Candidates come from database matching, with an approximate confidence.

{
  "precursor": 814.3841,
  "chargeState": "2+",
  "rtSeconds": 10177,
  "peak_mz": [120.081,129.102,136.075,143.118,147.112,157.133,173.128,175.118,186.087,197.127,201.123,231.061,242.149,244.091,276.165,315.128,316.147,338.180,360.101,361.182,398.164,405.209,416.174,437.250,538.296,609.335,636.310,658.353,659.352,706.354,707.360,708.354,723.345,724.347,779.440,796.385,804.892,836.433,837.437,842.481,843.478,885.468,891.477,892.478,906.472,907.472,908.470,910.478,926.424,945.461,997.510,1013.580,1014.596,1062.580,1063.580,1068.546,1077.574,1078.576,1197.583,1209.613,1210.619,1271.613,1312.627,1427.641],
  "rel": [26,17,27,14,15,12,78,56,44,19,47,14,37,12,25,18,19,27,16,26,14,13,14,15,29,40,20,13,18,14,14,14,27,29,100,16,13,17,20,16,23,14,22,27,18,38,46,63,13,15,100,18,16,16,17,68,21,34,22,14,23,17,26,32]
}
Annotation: 175.118 is y(1) +R | 338.180 is y(2) +Y | 437.250 is y(3) +V | 538.296 is y(4) +T | 609.335 is y(5) +A | 779.440 is y(7) +GL | 910.478 is y(8) +M | 997.510 is y(9) +S | 1068.546 is y(10) +A | 1197.583 is y(11) +E | 1427.641 is y(13) +DD | 201.123 is b(2) +SL | 316.147 is b(3) +D | 173.128 is a(2) | 231.061 is int DD | 242.149 is int GLA | 360.101 is int DDE | 136.075 is imm Y
Top hit: SLDDEASMGLATVYR
Estimated probability: 0.99
Modifications: none; Elemental formula: C68H110N18O26S; Calculated monoisotopic mass: 1626.7559 Da; Error: -1.4 ppm; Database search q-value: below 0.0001; Neutral mass: 1626.754 Da

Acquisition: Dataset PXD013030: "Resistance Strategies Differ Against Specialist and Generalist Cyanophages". Sample conditions: organism: Synechococcus; treatment: cyanophage infection. Proteins were subjected to digestion with trypsin. MS instrument: Q Exactive | fragmentation: HCD.